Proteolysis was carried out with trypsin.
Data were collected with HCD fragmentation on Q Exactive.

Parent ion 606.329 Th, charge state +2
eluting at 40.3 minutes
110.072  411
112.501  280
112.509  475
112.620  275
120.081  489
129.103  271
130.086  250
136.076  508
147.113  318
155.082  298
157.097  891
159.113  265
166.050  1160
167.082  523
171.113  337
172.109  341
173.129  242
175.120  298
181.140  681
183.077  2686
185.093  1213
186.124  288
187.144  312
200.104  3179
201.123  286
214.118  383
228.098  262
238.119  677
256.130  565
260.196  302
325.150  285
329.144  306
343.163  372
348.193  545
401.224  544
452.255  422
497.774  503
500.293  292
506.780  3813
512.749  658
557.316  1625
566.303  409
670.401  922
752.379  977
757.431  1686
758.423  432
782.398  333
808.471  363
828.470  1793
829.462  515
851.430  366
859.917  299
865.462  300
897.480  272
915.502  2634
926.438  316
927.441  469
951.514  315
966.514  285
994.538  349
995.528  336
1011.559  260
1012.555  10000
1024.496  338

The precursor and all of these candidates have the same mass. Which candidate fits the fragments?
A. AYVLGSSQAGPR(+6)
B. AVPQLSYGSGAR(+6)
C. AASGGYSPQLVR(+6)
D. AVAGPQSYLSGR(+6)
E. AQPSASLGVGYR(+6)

Choice E, AQPSASLGVGYR(+6). Number of matched b and y ions: 1 for A, 2 for B, 1 for C, 2 for D and 11 for E.

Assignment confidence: 99%
Fragment assignments: GV-CO internal at 129.103; imm. Y at 136.076; GV internal at 157.097; PS-H2O internal at 167.082; LG internal at 171.113; a2 at 172.109; SL-CO internal at 173.129; y1 at 181.140; b2-NH3 at 183.077; PS internal at 185.093; b2 at 200.104; SL internal at 201.123; GVG internal at 214.118; PSA-H2O internal at 238.119; PSA internal at 256.130; PSAS internal at 343.163; y3 at 401.224; y10-H2O++ at 497.774; y4 at 500.293; y10++ at 506.780; y5 at 557.316; y6 at 670.401; y7 at 757.431; y8 at 828.470; b10-NH3 at 851.430; y9 at 915.502; y10-H2O at 994.538; y10-NH3 at 995.528; y10 at 1012.555